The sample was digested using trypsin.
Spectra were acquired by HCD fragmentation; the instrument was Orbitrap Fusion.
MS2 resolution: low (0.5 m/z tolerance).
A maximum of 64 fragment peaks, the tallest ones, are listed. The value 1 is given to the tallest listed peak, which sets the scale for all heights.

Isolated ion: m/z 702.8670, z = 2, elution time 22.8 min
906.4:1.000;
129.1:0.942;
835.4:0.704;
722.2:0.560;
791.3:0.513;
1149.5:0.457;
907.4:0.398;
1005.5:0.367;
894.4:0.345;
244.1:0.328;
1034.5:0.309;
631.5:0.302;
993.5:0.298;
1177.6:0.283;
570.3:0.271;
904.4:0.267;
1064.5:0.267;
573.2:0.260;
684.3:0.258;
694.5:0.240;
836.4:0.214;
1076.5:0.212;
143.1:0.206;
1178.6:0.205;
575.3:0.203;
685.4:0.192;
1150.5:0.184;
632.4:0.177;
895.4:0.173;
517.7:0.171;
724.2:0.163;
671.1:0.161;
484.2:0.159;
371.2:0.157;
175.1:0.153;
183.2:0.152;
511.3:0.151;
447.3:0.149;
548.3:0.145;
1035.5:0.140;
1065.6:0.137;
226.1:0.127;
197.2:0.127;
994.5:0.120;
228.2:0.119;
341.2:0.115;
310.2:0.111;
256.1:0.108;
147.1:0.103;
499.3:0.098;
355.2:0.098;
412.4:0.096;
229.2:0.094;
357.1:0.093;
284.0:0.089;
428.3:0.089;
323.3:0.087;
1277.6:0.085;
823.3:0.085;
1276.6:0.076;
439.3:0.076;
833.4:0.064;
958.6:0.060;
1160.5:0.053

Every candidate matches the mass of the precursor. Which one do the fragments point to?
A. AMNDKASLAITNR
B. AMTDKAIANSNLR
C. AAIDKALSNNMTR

AAIDKALSNNMTR, option C. Matched b and y ions: 2 for A, 1 for B and 14 for C.

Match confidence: confident, 99%
Fragment ions: 175.1 is y_1+; 722.2 is y_6+; 835.4 is y_7+; 906.4 is y_8+; 1034.5 is y_9+; 517.7 is y_9++; 1149.5 is y_10+; 575.3 is y_10++; 143.1 is b_2+; 256.1 is b_3+; 371.2 is b_4+; 499.3 is b_5+; 570.3 is b_6+; 228.2 is a_3+; 836.4 is y_7+ isotope; 907.4 is y_8+ isotope; 1035.5 is y_9+ isotope; 1150.5 is y_10+ isotope